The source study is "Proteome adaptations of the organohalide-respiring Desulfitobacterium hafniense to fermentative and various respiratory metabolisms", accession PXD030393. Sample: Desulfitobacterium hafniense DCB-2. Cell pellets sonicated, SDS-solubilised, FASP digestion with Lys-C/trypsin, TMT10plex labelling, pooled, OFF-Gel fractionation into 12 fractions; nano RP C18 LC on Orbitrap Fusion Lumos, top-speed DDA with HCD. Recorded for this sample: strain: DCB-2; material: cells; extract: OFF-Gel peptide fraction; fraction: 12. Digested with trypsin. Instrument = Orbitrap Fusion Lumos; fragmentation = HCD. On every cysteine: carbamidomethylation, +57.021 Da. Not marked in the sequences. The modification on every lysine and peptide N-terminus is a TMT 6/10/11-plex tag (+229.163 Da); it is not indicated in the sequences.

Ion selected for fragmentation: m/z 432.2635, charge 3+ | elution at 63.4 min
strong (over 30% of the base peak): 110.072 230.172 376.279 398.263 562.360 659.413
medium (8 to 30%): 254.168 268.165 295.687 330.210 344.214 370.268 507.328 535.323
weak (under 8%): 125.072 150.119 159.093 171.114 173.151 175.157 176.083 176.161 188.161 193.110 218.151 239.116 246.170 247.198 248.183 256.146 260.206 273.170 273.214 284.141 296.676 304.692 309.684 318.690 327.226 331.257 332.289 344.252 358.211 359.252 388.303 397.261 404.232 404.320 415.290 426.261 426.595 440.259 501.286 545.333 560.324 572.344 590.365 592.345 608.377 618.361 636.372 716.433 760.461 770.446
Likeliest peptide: PAHTPWK
Probability correct: 0.98
PTMs: only the fixed ones
Formula: C56[13C]8H97N13[15N]2O13
Error: +6.7 ppm
Protein: Bifunctional purine biosynthesis protein PurH (purH, B8FP05)
Species: Desulfitobacterium hafniense
What each peak is:
ion	m/z
imm. H	110.07
imm. W	159.09
whole tag	230.17
HT internal	239.12
PW-CO internal	256.15
b3^2+	268.17
y2-NH3^2+	273.17
PW internal	284.14
b4-H2O^2+	309.68
b4^2+	318.69
b1	327.23
y3^2+	330.21
b5-H2O^2+	358.21
y1-NH3	359.25
a2	370.27
y1	376.28
b2	398.26
precursor-H2O^3+	426.26
y5-H2O^2+	440.26
a3	507.33
b3	535.32
y2-NH3	545.33
y2	562.36
a4	608.38
b4-H2O	618.36
b4	636.37
y3	659.41
y4	760.46